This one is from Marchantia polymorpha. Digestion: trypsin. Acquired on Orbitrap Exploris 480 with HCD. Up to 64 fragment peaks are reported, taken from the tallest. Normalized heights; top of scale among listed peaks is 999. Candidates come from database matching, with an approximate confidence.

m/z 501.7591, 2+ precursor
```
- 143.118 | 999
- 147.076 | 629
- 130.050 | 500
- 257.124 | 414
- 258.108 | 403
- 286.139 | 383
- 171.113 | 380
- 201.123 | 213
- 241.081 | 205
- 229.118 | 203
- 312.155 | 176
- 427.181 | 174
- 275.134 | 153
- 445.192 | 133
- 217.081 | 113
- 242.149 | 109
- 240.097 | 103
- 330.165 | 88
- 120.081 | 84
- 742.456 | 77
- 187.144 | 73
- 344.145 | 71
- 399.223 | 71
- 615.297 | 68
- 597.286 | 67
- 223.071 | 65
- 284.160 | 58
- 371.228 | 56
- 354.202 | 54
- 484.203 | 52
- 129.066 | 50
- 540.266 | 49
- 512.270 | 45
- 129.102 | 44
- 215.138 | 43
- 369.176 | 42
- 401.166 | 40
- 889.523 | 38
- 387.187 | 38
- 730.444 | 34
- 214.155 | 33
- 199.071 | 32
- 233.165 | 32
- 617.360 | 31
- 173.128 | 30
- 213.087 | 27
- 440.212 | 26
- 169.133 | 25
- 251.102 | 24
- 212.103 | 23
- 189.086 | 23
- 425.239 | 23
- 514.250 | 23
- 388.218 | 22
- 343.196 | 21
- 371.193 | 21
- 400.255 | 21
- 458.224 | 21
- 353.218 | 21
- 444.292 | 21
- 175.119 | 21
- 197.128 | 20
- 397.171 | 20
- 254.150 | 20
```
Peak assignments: y(1) +Q 147.076; y(2) +Q 275.134; y(3) +I 388.218; b(2) +GL 171.113; b(3) +D 286.139; b(4) +I 399.223; b(5) +D 514.250; b(6) +T 615.297; y(1)-18 129.066; y(1)-17 130.050; y(2)-18 257.124; y(2)-17 258.108; y(3)-17 371.193; b(6)-18 597.286; a(2) 143.118; a(4) 371.228; internal TI-28 187.144; internal DT-28 189.086; internal TI-18 197.128; internal DT-18 199.071; internal LD-28 201.123; internal IQ-28 214.155; internal TI 215.138; internal DT 217.081; internal LD 229.118; internal IQ 242.149; internal IDT-18 312.155; internal IDT 330.165; internal TIQ 343.196; internal DID 344.145; internal DIDT 445.192; internal DTIQ 458.224
Best hit: GLDIDTIQQ (prob. 50%); GIDIDTIQQ (prob. 50%)